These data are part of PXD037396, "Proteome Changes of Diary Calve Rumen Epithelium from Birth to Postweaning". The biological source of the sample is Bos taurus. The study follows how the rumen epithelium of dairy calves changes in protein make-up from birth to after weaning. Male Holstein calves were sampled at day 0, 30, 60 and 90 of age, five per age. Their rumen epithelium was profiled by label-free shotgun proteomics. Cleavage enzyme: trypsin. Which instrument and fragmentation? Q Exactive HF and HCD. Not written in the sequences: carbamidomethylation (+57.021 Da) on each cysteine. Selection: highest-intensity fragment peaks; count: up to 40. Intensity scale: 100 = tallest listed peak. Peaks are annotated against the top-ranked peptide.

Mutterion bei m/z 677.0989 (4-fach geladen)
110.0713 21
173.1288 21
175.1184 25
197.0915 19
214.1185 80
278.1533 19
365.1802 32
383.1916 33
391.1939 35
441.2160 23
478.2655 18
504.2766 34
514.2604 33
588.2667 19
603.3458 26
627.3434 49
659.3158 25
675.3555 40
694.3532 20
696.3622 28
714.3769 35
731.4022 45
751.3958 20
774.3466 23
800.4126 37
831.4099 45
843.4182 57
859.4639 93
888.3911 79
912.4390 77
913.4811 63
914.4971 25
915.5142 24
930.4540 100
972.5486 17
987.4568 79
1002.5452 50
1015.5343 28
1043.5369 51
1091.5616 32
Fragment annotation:
m/z 110.0713: imm(H)
m/z 175.1184: y1
m/z 197.0915: b2-NH3
m/z 214.1185: b2
m/z 694.3532: y5
m/z 831.4099: y6
m/z 1091.5616: y8
First choice: VNLPYMQHYVQQIFIHENYIR - highly likely
Modified residues: none | Molecular formula: C126H185N33O32S | Error: +3.0 ppm | Organism: Bos taurus | Neutral mass: 2704.366 Da | Residues the ladder does not order: V1-N2, L3-I13, F14-I15, E17-I20